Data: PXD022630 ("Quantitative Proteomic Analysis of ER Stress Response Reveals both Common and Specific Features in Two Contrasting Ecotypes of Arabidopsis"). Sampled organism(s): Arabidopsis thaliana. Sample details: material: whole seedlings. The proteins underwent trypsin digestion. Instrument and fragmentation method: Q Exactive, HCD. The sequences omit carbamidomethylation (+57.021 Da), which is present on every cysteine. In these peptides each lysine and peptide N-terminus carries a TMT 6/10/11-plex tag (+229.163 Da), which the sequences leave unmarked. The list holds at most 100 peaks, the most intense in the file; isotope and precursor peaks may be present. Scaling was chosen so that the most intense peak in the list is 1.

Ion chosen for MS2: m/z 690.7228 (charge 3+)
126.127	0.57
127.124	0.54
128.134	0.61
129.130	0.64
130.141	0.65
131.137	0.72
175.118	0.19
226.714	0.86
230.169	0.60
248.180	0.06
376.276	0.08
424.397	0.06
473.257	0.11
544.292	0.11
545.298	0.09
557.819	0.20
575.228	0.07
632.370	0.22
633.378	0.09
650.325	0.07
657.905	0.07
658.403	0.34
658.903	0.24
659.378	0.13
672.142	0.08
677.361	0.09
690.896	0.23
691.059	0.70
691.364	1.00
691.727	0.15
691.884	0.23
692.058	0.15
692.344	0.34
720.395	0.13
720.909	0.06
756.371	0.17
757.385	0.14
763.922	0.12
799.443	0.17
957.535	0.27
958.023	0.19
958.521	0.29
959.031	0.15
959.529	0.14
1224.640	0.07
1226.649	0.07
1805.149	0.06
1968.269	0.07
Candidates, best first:
1) GGEAPDKPIDSAVLSR (0.90)
Elemental formula: C84[13C]8H154N22[15N]2O29
Theoretical neutral mass: 2069.1523 Da
Cleavages seen: 6 of 15
Fragment assignments: [(175.118, "y1"), (632.370, "y6"), (957.535, "y9"), (657.905, "y10++"), (473.257, "b3"), (544.292, "b4"), (756.371, "b6"), (230.169, "cleaved tag"), (126.127, "reporter"), (127.124, "reporter"), (128.134, "reporter"), (129.130, "reporter"), (130.141, "reporter"), (131.137, "reporter"), (633.378, "y6 M+1"), (757.385, "b6 M+1")]